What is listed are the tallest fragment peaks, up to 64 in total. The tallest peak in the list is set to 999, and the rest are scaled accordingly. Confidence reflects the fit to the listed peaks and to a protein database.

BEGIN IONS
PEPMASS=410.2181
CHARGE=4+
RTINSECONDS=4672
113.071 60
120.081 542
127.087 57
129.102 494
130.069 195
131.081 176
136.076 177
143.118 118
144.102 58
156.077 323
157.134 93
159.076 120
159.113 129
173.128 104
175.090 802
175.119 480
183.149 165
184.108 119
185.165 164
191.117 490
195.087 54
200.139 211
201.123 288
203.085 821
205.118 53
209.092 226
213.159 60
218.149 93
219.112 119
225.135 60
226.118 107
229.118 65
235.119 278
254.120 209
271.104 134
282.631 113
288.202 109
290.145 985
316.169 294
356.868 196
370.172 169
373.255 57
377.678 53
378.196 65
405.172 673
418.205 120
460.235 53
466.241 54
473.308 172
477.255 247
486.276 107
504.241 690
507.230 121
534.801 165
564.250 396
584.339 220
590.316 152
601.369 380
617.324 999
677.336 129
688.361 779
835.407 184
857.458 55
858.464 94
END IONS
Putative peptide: NKPHVNIGTIGHVDH, 0.99
Error: -0.1 ppm
Share of listed intensity explained: 16%
Bonds covered: 8 of 14
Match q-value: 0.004
Measured neutral mass: 1636.843 Da
Specificity: one end was not made by the enzyme
Peaks accounted for:
b2-18^2	113.071
y1	156.077
b2-18	225.135
b2-17	226.118
y4^2	254.120
y2	271.104
y5^2	282.631
y3	370.172
y8^2	418.205
b4-17	460.235
b4	477.255
y4	507.230
y5	564.250
y6	677.336
y8	835.407

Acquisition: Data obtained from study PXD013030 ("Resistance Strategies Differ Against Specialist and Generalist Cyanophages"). The sample: organism: Synechococcus; treatment: cyanophage infection. Proteins were cut into peptides with trypsin. Tandem mass spectra were obtained on Q Exactive by means of HCD fragmentation.